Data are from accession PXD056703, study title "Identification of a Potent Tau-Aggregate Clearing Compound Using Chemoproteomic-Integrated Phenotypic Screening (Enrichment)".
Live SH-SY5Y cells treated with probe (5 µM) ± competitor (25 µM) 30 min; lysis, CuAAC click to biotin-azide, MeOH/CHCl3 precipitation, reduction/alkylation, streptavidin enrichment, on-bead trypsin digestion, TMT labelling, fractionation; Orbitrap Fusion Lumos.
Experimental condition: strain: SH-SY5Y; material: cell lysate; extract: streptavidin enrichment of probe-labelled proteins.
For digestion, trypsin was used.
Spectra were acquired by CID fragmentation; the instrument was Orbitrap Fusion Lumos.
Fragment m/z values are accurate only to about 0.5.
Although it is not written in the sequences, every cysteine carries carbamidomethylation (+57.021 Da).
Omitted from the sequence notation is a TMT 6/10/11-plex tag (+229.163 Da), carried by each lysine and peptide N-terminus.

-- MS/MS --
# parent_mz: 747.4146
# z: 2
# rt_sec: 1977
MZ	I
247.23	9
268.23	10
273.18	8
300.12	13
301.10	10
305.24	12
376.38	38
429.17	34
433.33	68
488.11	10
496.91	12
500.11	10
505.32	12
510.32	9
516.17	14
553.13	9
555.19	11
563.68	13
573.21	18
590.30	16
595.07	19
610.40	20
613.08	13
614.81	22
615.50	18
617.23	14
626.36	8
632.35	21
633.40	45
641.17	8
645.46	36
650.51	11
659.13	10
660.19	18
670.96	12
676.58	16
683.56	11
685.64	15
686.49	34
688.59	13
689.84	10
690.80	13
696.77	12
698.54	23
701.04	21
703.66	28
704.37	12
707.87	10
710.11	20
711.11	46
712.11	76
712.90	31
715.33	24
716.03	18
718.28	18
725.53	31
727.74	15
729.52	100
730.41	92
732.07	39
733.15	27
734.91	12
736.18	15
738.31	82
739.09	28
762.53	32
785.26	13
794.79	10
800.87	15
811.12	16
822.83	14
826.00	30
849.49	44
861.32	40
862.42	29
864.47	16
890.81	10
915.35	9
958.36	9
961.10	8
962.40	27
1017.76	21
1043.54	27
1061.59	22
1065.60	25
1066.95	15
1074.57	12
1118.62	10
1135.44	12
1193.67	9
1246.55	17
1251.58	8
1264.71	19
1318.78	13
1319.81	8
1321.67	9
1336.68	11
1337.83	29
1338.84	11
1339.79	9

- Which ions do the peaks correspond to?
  {"y1 +K": 376.38, "y2 +G": 433.33, "y4 +TV": 633.40, "y5 +E": 762.53, "y6 +S": 849.49, "y8 +SE": 1065.60, "y9 +Q": 1193.67, "b2 +AQ": 429.17, "b3 +S": 516.17, "b4 +E": 645.46, "b6 +SE": 861.32, "b7 +T": 962.40, "b8 +V": 1061.59, "b9 +G": 1118.62, "b5-NH3": 715.33, "b8-H2O": 1043.54, "a1": 273.18, "precursor-H2O 2+": 738.31}

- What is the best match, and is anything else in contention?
  AQSESETVGK (firm)